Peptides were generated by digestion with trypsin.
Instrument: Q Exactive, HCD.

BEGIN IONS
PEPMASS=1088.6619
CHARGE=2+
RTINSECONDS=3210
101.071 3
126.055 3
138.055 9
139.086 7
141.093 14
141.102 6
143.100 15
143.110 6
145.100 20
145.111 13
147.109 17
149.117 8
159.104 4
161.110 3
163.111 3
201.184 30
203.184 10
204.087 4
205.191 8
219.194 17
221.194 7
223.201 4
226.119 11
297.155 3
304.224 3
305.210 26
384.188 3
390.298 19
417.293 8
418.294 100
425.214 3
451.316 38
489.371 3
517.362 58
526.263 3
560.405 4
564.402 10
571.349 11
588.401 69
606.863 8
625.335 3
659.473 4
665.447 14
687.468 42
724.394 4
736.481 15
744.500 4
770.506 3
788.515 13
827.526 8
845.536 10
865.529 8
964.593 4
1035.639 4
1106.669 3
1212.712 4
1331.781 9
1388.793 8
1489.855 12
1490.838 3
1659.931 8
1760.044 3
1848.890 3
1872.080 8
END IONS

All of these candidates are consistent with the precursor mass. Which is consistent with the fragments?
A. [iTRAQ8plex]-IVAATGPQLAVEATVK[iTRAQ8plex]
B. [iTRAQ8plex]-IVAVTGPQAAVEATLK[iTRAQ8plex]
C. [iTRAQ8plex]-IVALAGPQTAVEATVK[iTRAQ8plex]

B, [iTRAQ8plex]-IVAVTGPQAAVEATLK[iTRAQ8plex]. Matched b and y ions stand at 5 for A, 18 for B and 5 for C.

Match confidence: 0.99
Explained peaks:
451.316	y1
564.402	y2
665.447	y3
736.481	y4
865.529	y5
964.593	y6
1035.639	y7
1106.669	y8
1331.781	y10
1388.793	y11
1489.855	y12
418.294	b1
517.362	b2
588.401	b3
687.468	b4
788.515	b5
845.536	b6
1212.712	b10
770.506	b5-H2O
827.526	b6-H2O
390.298	a1
489.371	a2
560.405	a3
659.473	a4
226.119	int. PQ
297.155	int. PQA
384.188	int. TGPQ
101.071	Imm-Q
305.210	tag ion